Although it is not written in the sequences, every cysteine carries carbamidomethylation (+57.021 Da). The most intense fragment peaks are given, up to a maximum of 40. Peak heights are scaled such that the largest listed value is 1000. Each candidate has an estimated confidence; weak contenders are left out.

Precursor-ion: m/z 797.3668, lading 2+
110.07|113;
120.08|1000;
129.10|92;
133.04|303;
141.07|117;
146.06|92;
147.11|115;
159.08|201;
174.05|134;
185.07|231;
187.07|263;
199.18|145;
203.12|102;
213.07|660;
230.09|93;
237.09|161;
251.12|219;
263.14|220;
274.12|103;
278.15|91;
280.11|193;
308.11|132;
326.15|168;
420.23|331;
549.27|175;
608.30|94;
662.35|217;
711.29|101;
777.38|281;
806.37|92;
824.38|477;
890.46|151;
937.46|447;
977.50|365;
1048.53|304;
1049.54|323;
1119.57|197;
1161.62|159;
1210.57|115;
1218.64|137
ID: IIDEHTDILCFMS (confidence 0.85); or other (confidence 0.15)
PTMs: only the fixed ones
Calculated monoisotopic mass: 1592.7215 Da
Bond coverage: 5 of 12
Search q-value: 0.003
Measured neutral mass: 1592.719 Da
Peptide ends: one end was not made by the enzyme
Stretches of unproven order: I1-H5, T6-D7, L9-C10, M12-S13
Ions assigned: immonium H 110.07; immonium F 120.08; immonium C(cam) 133.04; a(2) 199.18; y(2) 237.09; b(5) 608.30; b(7)-H2O 806.37; b(7) 824.38; b(8) 937.46; b(10) 1210.57

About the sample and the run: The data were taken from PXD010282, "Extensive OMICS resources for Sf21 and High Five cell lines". Species listed for the study: Spodoptera frugiperda and Trichoplusia ni. Sample conditions: strain: Sf21; material: cells; extract: tryptic peptides, high pH reversed-phase prefractionated; method: MaxQuant Andromeda peak list, HCD FTMS. Peptides were generated by digestion with trypsin. Fragment peaks have been charge-reduced to 1+ wherever their charge could be determined.